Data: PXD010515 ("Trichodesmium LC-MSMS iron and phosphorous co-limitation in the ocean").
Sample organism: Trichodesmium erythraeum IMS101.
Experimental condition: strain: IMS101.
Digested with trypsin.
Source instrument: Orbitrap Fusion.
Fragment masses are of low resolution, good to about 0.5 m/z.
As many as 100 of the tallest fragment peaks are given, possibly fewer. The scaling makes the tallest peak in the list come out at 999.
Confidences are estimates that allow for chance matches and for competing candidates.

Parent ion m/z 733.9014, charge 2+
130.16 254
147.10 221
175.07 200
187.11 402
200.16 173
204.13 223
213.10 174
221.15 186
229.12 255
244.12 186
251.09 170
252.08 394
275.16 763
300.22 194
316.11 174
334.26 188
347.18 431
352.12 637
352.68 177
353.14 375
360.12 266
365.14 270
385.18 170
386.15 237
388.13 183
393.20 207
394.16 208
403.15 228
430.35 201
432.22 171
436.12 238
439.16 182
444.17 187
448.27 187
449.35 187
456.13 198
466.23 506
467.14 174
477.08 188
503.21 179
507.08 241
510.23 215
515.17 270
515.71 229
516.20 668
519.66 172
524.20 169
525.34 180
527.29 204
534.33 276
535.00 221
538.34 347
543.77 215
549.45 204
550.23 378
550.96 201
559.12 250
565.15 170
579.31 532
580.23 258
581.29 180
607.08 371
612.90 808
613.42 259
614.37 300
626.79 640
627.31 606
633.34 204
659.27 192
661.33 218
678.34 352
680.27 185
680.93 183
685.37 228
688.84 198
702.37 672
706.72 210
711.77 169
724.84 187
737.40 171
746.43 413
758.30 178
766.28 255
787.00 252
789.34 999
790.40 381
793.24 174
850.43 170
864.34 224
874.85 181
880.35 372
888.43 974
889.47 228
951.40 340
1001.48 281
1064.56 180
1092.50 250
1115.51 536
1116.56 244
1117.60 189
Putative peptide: TIHNLVSGELQAGK - 99%
Mods: none | Theoretical neutral mass: 1465.7889 Da | Error: -0.4 ppm | Share of listed intensity explained: 40% | Source protein: Chromophore lyase CpcS/CpeS 1 (cpcS1, Q10ZK3)
Marked peaks:
- y1+, 147.10
- a2+, 187.11
- y2+, 204.13
- y3+, 275.16
- b3+, 352.12
- y4-H2O+, 385.18
- y4-NH3+ or y8-H2O++, 386.15
- y4+, 403.15
- b4-H2O+, 448.27
- b4+, 466.23
- b4+ isotope, 467.14
- y5+, 516.20
- b5+, 579.31
- b5+ isotope, 580.23
- y12++, 626.79
- b6-NH3+, 661.33
- b6+, 678.34
- y7+, 702.37
- p-H2O++, 724.84
- y8+, 789.34
- y8+ isotope, 790.40
- y9+, 888.43
- y9+ isotope, 889.47
- b9+, 951.40
- y10+, 1001.48
- b10+, 1064.56
- y11+, 1115.51
- y11+ isotope, 1116.56